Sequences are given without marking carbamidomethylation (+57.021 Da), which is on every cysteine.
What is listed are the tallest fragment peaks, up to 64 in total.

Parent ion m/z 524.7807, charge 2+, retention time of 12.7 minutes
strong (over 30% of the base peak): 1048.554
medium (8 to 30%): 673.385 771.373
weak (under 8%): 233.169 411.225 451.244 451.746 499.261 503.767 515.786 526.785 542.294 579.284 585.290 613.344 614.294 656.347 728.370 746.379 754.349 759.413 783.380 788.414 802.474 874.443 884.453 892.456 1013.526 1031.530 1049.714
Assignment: FIDNLRDR
Reliability: 99%
Calculated mass: 1047.5461 Da | Matched intensity: 77% | Bond coverage: 5 of 7 | Order not fixed by the main ion series: N4-R6
Ions assigned: a(2) 233.169 | y(7)^2+ 451.244 | int(DNLR) 499.261 | y(4)-NH3 542.294 | y(5)-NH3 656.347 | y(5) 673.385 | b(6) 759.413 | y(6)-NH3 771.373 | y(6) 788.414 | b(7) 874.443 | y(7)-NH3 884.453 | precursor 1048.554

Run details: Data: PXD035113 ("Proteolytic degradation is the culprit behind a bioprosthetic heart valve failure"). Sample origin: Homo sapiens. The protease here was trypsin. Measured on maXis.